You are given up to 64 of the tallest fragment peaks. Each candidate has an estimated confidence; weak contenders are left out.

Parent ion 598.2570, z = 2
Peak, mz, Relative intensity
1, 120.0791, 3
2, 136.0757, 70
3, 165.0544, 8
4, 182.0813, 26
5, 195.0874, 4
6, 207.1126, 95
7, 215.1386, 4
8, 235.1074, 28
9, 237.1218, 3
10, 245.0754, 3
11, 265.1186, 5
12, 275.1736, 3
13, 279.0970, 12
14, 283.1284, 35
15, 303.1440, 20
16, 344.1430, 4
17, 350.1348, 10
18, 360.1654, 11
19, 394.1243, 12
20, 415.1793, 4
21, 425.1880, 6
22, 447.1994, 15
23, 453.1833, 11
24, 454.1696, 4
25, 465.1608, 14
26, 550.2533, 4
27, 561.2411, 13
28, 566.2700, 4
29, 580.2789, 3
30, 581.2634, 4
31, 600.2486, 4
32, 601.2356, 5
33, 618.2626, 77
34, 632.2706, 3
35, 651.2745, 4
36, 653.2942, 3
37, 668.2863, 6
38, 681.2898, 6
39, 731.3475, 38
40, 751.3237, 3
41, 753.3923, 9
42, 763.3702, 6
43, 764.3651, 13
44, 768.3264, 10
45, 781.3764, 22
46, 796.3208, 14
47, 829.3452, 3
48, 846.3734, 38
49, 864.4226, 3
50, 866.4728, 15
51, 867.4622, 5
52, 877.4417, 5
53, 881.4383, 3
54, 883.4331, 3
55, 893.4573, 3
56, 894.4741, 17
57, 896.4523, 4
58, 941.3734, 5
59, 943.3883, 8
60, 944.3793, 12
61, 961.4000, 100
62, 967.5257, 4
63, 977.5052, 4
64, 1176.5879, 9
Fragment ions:
303.1440  y2
360.1654  y3
447.1994  y4
561.2411  y5
618.2626  y6
731.3475  y7
846.3734  y8
961.4000  y9
235.1074  b2
350.1348  b3
465.1608  b4
600.2486  y6-H2O
601.2356  y6-NH3
829.3452  y8-NH3
415.1793  y8-NH3 2+
943.3883  y9-H2O
944.3793  y9-NH3
207.1126  a2
195.0874  GH internal
279.0970  YD internal
344.1430  DDL internal
394.1243  YDD internal
120.0791  immonium F
136.0757  immonium Y
Hits:
1) AYDDLGNSGHF | very strong, 99%
Chemical formula: C52H70N14O19
Calculated mass: 1194.4942 Da
Precursor error: +4.4 ppm
Intensity explained: 67%
Bonds covered: 8 of 10
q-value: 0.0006
Source protein: Dipeptidyl peptidase 1 (CTSC, P53634)
Protein positions: 74-84
Measured neutral mass: 1194.499 Da

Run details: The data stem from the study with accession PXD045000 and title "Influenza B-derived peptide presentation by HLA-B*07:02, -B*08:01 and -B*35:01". Sample organism: Homo sapiens. The study identifies influenza B virus peptides presented by HLA-B*07:02, -B*08:01 and -B*35:01, using C1R B-lymphoblastoid cells transfected with each allele, infected with influenza B or left uninfected, and profiling HLA class I immunopeptidomes. This deposit holds the uninfected C1R.B*07:02 and C1R.B*35:01 samples, each split into 9 peptide fraction pools. Experimental condition: strain: C1R.B*35:01; material: B-lymphoblastoid cells; genotype: transfected with HLA-B*35:01; treatment: uninfected; extract: HLA class I peptides immunopurified with W6/32 antibody; fraction: pool 5. Measurement was carried out with no protease digestion. MS instrument: Q Exactive.